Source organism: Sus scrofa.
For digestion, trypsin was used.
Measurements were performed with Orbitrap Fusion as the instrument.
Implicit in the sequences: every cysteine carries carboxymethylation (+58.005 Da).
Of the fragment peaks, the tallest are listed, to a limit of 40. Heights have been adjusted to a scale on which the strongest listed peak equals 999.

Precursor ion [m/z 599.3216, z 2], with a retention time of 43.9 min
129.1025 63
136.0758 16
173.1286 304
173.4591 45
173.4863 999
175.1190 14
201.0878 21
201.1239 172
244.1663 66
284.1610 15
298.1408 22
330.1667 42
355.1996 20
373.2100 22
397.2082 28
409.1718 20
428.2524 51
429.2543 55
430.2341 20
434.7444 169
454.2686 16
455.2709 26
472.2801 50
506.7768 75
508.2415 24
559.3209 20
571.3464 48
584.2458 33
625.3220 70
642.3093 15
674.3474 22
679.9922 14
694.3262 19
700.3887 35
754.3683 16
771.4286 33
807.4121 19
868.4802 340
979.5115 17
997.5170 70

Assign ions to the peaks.
129.10 = y1-H2O | 173.13 = a2 | 201.09 = AE internal | 201.12 = b2 | 244.17 = y2 | 298.14 = EPA internal | 330.17 = b3 | 355.20 = y3-H2O | 373.21 = y3 | 397.21 = PAEV internal | 434.74 = y8(2+) | 454.27 = y4-H2O | 472.28 = y4 | 571.35 = y5 | 625.32 = PAEVVE internal | 700.39 = y6 | 771.43 = y7 | 868.48 = y8 | 979.51 = y9-H2O | 997.52 = y9

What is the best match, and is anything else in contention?
1. SLEPAEVVEPK | 0.99

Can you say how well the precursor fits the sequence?
Computed m/z 599.3217, giving -0.2 ppm error.

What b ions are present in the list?
b2 and b3.

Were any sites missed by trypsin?
None present.